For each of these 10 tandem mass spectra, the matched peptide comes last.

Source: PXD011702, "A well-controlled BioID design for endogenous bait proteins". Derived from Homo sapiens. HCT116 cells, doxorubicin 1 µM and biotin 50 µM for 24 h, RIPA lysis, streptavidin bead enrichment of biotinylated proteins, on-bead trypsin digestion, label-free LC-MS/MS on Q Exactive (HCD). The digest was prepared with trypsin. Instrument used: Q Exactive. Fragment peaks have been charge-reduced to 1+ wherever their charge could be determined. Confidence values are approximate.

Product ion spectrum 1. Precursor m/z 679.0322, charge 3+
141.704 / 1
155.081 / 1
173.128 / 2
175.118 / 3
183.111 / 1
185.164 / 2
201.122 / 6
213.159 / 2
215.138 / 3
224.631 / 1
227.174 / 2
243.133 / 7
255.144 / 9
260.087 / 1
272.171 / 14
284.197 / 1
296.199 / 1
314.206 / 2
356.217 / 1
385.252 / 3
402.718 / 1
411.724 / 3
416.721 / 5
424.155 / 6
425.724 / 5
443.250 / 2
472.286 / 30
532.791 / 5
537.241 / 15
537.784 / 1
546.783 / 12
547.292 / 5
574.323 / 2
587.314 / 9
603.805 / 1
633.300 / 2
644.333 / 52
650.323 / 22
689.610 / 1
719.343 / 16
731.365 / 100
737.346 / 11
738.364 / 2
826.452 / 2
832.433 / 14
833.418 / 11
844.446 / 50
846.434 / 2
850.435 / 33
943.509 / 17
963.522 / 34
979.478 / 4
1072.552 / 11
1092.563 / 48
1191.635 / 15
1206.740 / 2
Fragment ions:
175.118  y1 +R
272.171  y2 +P
385.252  y3 +L
472.286  y4 +S
587.314  y5 +D
644.333  y6 +G
731.365  y7 +S
844.446  y8 +L
943.509  y9 +V
1072.552  y10 +E
424.155  b4
537.241  b5 +L
650.323  b6 +I
737.346  b7 +S
850.435  b8 +L
425.724  b8^2+
963.522  b9 +L
1092.563  b10 +E
546.783  b10^2+
1191.635  b11 +V
255.144  y2-17
826.452  y8-18
633.300  b6-17
719.343  b7-18
832.433  b8-18
833.418  b8-17
416.721  b8-18^2+
537.784  b10-18^2+
173.128  int. IS-28
183.111  int. IS-18
185.164  int. VL-28
201.122  int. IS
213.159  int. VL
215.138  int. LE-28
227.174  int. LI
243.133  int. LE
260.087  int. SGD
314.206  int. LIS
356.217  int. LLE
443.250  int. SLLE
Proposed peptides:
* DGHNLISLLEVLSGDSLPR - 0.99
Formula: C88H147N25O30 | Precursor error: +0.1 ppm | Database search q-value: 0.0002 | Neutral mass: 2034.075 Da | Order not fixed by the main ion series: D1-N4

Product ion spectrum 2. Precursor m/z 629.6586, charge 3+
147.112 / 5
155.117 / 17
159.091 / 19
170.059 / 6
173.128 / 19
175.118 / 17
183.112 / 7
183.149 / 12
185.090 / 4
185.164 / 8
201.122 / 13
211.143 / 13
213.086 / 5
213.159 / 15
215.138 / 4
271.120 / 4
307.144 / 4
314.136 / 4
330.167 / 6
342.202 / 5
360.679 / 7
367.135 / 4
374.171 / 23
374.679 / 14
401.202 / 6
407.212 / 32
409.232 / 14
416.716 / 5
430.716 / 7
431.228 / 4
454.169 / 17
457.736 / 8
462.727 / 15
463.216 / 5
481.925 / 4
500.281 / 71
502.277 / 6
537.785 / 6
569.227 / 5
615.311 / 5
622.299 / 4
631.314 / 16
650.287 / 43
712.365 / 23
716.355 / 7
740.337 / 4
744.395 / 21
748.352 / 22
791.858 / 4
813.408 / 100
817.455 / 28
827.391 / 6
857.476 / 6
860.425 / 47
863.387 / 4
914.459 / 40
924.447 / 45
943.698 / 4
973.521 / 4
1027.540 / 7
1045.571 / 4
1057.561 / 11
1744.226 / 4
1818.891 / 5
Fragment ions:
175.118  y1 +R
500.281  y4 +PID
615.311  y5 +D
716.355  y6 +T
813.408  y7 +P
407.212  y7^2+
914.459  y8 +T
457.736  y8^2+
1027.540  y9 +I
367.135  b3 +DNH
454.169  b4 +S
650.287  b6 +PV
374.171  b7^2+ +P
860.425  b8 +I
430.716  b8^2+
973.521  b9 +I
537.785  b10^2+ +T
183.149  int. PI-28
185.090  int. SP
211.143  int. PI
213.086  int. DP
215.138  int. IT
314.136  int. PTD
Proposed peptides:
* DNHSPVPIITPTDPIDR - 0.99
Formula: C82H131N23O28 | Precursor error: +0.3 ppm | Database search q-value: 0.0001 | Neutral mass: 1885.954 Da | Order not fixed by the main ion series: D1-H3, P5-V6, P14-D16

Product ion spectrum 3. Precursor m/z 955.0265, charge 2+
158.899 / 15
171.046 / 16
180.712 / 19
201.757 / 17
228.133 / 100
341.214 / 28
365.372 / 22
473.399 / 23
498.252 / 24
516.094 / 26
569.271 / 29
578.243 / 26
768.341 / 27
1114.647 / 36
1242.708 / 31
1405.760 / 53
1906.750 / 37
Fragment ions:
1114.647  y10
1242.708  y11 +Q
1405.760  y12 +Y
228.133  b2 +IN
341.214  b3 +I
Proposed peptides:
* INIYYQGLDTILQNLK - 0.90
Formula: C88H141N21O26 | Precursor error: +1.5 ppm | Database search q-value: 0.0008 | Neutral mass: 1908.038 Da | Order not fixed by the main ion series: I1-N2, G7-K16

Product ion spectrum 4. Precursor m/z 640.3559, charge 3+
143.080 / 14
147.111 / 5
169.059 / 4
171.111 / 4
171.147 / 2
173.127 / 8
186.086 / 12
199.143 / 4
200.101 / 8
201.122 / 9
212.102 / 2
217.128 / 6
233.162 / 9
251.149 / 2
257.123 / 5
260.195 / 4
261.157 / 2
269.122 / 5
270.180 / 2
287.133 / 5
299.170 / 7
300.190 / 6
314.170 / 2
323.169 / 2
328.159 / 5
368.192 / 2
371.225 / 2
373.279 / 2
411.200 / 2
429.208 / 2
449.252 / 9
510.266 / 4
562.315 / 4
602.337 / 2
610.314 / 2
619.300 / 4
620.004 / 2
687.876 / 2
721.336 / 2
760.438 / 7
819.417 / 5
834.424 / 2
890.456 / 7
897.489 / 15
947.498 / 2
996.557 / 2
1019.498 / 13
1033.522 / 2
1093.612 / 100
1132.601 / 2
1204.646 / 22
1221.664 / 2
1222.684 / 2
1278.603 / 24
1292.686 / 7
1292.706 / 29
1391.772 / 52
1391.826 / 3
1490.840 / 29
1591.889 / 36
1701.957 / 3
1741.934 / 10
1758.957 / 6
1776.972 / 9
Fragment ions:
147.111  y1 +K
260.195  y2 +L
373.279  y3 +L
760.438  y6 +MQQ
897.489  y7 +H
449.252  y7^2+
996.557  y8 +V
1093.612  y9 +P
1221.664  y10 +Q
1292.706  y11 +A
1391.772  y12 +V
1490.840  y13 +V
1591.889  y14 +T
1776.972  y16 +GQ
143.080  b2 +AA
200.101  b3 +G
328.159  b4 +Q
429.208  b5 +T
1204.646  y10-17
687.876  y12-17^2+
1758.957  y16-18
411.200  b5-18
510.266  b6-18
610.314  b7-17
171.111  int. VA
171.147  int. VV-28
173.127  int. TV-28
186.086  int. GQ
199.143  int. VV
201.122  int. TV
257.123  int. QQ
269.122  int. GQT-18
270.180  int. VVA
287.133  int. GQT
299.170  int. VAQ
300.190  int. TVV
371.225  int. TVVA
721.336  int. PVHMQQ
Proposed peptides:
* AAGQTVVAQPVHMQQLLK - 0.99
Formula: C84H143N25O24S | Precursor error: +0.0 ppm | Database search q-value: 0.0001 | Neutral mass: 1918.046 Da | Order not fixed by the main ion series: M13-Q15

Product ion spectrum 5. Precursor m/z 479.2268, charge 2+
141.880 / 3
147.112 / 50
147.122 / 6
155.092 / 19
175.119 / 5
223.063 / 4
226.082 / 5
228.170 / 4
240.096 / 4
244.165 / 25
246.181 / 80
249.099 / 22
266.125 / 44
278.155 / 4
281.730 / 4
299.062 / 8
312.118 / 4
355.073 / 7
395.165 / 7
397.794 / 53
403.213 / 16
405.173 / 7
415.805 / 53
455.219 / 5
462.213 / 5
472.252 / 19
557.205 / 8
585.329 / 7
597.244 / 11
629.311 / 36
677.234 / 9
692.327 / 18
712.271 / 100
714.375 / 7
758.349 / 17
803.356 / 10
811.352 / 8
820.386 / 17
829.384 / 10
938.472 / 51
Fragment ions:
147.112  y1 +K
246.181  y2 +V
692.327  y6
820.386  y7 +Q
266.125  b2 +HQ
395.165  b3 +E
597.244  b5 +AM
712.271  b6 +D
228.170  y2-18
803.356  y7-17
249.099  b2-17
Proposed peptides:
* HQEAMDVK - 0.99
Formula: C39H64N12O14S | Precursor error: +0.5 ppm | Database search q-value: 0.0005 | Neutral mass: 956.439 Da | Order not fixed by the main ion series: A4-M5

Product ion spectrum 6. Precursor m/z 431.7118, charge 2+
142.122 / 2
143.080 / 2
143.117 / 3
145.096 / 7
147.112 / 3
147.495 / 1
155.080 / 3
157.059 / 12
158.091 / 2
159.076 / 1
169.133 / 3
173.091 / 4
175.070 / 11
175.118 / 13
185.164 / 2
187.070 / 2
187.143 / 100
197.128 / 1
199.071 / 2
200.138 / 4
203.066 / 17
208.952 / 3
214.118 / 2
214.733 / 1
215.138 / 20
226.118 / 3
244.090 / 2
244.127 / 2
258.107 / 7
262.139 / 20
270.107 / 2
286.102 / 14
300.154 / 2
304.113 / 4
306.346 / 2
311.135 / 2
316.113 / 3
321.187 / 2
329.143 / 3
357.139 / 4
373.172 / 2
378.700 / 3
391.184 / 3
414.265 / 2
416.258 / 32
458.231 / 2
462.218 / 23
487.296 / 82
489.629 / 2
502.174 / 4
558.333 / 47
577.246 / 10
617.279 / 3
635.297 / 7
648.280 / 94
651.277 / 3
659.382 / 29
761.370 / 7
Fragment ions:
147.112  y1 +K
262.139  y2 +D
391.184  y3 +E
462.218  y4 +A
577.246  y5 +D
648.280  y6 +A
761.370  y7 +L
215.138  b2 +TL
244.127  y2-18
373.172  y3-18
197.128  b2-18
187.143  a2
159.076  int. AD-28
187.070  int. AD
258.107  int. ADA
300.154  int. LAD
316.113  int. DAE
Proposed peptides:
* TLADAEDK - 0.99
Formula: C35H59N9O16 | Precursor error: +1.2 ppm | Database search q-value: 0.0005 | Neutral mass: 861.409 Da | Order not fixed by the main ion series: none

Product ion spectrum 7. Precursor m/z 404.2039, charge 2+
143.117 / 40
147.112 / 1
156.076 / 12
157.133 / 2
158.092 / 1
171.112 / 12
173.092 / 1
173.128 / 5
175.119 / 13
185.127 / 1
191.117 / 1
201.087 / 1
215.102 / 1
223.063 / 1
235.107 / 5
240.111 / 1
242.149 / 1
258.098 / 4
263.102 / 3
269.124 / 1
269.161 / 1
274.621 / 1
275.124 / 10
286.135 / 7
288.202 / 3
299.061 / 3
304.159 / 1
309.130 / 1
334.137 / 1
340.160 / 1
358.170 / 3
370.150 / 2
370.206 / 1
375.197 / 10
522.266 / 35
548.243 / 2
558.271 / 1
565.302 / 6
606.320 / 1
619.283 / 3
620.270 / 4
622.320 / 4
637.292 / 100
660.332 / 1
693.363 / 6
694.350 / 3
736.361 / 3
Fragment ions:
175.119  y1 +R
304.159  y2 +E
375.197  y3 +A
522.266  y4 +F
637.292  y5 +D
736.361  y6 +V
171.112  b2 +AV
286.135  b3 +D
158.092  y1-17
358.170  y3-17
619.283  y5-18
620.270  y5-17
143.117  a2
173.092  int. AE-28
201.087  int. AE
215.102  int. VD
235.107  int. DF-28
263.102  int. DF
334.137  int. DFA
Proposed peptides:
* AVDFAER - 0.99
Formula: C35H54N10O12 | Precursor error: +1.2 ppm | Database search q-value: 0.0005 | Neutral mass: 806.393 Da | Order not fixed by the main ion series: none

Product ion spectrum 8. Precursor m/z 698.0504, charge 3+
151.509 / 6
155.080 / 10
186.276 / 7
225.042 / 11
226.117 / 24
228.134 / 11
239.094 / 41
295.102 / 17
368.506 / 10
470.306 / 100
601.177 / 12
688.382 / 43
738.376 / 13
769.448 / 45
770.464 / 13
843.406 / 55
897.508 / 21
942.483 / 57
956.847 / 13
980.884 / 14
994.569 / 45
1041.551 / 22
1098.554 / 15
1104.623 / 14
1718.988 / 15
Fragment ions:
470.306  y4
769.448  y7 +ALD
897.508  y8 +Q
994.569  y9 +P
228.134  b3 +AVG
843.406  b8
942.483  b9 +V
1041.551  b10 +V
155.080  int. GP
226.117  int. PQ
Proposed peptides:
* AVGMHSFLVVGPQALDPVVR - 0.90
Formula: C95H154N26O25S | Precursor error: -0.3 ppm | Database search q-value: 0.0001 | Neutral mass: 2091.129 Da | Order not fixed by the main ion series: A1-G3, M4-L8, A14-D16, P17-R20

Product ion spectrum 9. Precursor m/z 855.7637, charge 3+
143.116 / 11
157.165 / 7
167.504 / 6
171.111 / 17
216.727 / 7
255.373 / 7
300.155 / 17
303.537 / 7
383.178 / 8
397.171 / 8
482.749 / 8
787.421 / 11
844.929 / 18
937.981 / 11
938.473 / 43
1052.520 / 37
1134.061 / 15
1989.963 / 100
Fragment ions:
787.421  y13^2+
844.929  y14^2+ +D
937.981  y15^2+ +W
1989.963  y16 +D
171.111  b2 +VA
300.155  b3 +E
143.116  a2
Proposed peptides:
* VAEYLDWDVSELRPILQEMMK - 0.90
Formula: C115H181N27O35S2 | Precursor error: +1.5 ppm | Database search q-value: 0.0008 | Neutral mass: 2564.269 Da | Order not fixed by the main ion series: V1-A2, Y4-L5, V9-K21

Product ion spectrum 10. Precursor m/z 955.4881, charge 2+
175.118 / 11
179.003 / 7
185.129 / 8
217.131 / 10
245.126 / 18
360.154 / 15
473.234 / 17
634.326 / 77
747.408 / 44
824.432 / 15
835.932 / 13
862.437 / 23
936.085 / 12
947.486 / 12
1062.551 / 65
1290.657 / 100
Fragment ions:
175.118  y1 +R
634.326  y5
747.408  y6 +I
862.437  y7 +D
1062.551  y9 +SL
1290.657  y11 +DL
824.432  y14^2+ +PFL
360.154  b3 +FDP
217.131  int. PF-28
245.126  int. PF
473.234  int. DPFL
Proposed peptides:
* FDPFLDLSLDIPSQFR - 0.99
Formula: C90H132N20O26 | Precursor error: -0.3 ppm | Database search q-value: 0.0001 | Neutral mass: 1908.962 Da | Order not fixed by the main ion series: F1-D2, F4-L5, D6-L7, S8-L9, P12-F15